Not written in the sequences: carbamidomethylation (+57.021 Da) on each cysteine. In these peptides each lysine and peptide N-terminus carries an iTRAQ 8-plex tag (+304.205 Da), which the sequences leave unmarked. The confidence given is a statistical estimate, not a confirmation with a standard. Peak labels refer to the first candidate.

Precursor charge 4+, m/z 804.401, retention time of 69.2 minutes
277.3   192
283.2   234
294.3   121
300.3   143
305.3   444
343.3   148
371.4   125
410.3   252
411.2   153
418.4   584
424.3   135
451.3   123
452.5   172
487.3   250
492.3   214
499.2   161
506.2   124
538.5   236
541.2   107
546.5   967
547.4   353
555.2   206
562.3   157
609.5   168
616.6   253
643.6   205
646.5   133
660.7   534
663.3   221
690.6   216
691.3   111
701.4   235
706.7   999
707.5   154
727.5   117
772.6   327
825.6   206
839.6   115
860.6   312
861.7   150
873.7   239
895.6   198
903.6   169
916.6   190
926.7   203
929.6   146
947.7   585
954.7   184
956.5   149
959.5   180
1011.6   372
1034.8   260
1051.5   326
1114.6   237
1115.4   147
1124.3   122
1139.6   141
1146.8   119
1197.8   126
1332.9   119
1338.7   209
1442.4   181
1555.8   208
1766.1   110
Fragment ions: 538.5 y2 +SK | 609.5 y3 +A | 305.3 y3++ | 706.7 y4 +P | 860.6 y6 +GP | 947.7 y7 +S | 418.4 b1 +I | 546.5 b2 +Q | 643.6 b3 +P | 772.6 b4 +E | 1555.8 b10 | 956.5 b13++ +INE | 929.6 y7-H2O | 1011.6 b14-H2O++ | 1197.8 b18-H2O++ | 547.4 b2 iso1 | 707.5 y4 iso1 | 861.7 y6 iso1
Peptide candidates:
  IQPEDM[+15.9949]FVCDINEQDISGPPASK (confidence 0.99)
Elemental formula: C124[13C]14H220N34[15N]2O47S2; Calculated mass: 3213.5783 Da; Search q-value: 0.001; Order not shown by the fragments: D5-D10, I11-E13, Q14-I16, G18-P19, S22-K23

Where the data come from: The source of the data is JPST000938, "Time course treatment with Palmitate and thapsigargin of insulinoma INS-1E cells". The sample was prepared from Rattus rattus. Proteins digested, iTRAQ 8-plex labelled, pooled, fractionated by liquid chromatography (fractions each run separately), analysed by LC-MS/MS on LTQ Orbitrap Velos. Proteins were digested with trypsin. Mass spectrometer: LTQ Orbitrap Velos. Fragmentation method: CID. Fragments were measured at unit resolution, so match them within 0.5 m/z.